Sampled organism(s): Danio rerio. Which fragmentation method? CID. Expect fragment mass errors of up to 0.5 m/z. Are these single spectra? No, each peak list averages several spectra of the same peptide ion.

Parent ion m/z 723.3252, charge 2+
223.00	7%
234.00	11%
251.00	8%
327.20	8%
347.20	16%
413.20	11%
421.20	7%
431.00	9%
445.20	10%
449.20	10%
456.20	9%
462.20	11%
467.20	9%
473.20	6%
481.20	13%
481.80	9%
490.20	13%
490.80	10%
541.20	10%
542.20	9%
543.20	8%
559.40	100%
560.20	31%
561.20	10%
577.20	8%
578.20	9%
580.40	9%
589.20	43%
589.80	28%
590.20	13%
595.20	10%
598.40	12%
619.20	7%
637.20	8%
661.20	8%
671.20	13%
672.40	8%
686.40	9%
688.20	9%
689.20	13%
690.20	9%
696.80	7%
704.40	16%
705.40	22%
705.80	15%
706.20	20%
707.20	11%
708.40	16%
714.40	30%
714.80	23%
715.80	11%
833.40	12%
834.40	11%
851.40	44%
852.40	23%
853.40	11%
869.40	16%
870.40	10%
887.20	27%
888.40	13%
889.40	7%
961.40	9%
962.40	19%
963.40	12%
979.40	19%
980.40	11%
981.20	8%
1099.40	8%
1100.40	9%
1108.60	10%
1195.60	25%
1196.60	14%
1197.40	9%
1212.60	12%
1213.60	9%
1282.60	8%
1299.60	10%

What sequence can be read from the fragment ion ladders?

The precursor at m/z 723.3252 with charge 2+ has a neutral mass of 1444.636 Da.

Beginning at water plus a proton (19.018), read the y ions from the C-terminus:
y2 234.00: +214.98 = a gap consistent with K/Q + S, or N + T
y3 347.20: +113.20 = L/I
y4 462.20: +115.00 = D
y5 559.40: +97.20 = P
y7 851.40: +292.00 = a gap consistent with E + Y
y8 979.40: +128.00 = K/Q
y9 1108.60: +129.20 = E
y10 1195.60: +87.00 = S
MH+ - last y ion: 250.04 = a gap consistent with C + F, or C + M(+15.99), or H + L/I, or S + Y

b-ion ladder, read starting at the N-terminus, from a single proton (1.007):
b2 251.00: +249.99 = a gap consistent with C + F, or C + M(+15.99), or H + L/I, or S + Y
b4 467.20: +216.20 = a gap consistent with C + L/I, or D + T, or E + S
b5 595.20: +128.00 = K/Q
b7 887.20: +292.00 = a gap consistent with E + Y
b9 1099.40: +212.20 = a gap consistent with D + P, or L/I + V
b10 1212.60: +113.20 = L/I
b11 1299.60: +87.00 = S
Difference between MH+ less water and the last b ion: 128.03 = K/Q

Together the steps give [gap 249.99]SE(K/Q)[gap 292.00]PDLS(K/Q), with each open stretch written as its mass. Read L as L or I.

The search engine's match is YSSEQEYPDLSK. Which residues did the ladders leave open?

249.99: YS, 250.095 by calculation
292.00: EY, 292.106 by calculation
Whole peptide: calculated 1444.636 Da, measured 1444.636.

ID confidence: firm
What each peak is:
223.00  a2
234.00  y2
251.00  b2
347.20  y3
445.20  y4-NH3
449.20  b4-H2O
462.20  y4
467.20  b4
490.20  y8++
541.20  y5-H2O
559.40  y5
577.20  b5-H2O
578.20  b5-NH3
589.20  y10-H2O++
595.20  b5
598.40  y10++
714.40  prec-H2O++
833.40  y7-H2O
851.40  y7
852.40  y7 13C
869.40  b7-H2O
870.40  b7-H2O 13C
887.20  b7
961.40  y8-H2O
962.40  y8-NH3
963.40  y8-NH3 13C
979.40  y8
980.40  y8 13C
1099.40  b9
1108.60  y9
1195.60  y10
1196.60  y10 13C
1212.60  b10
1213.60  b10 13C
1299.60  b11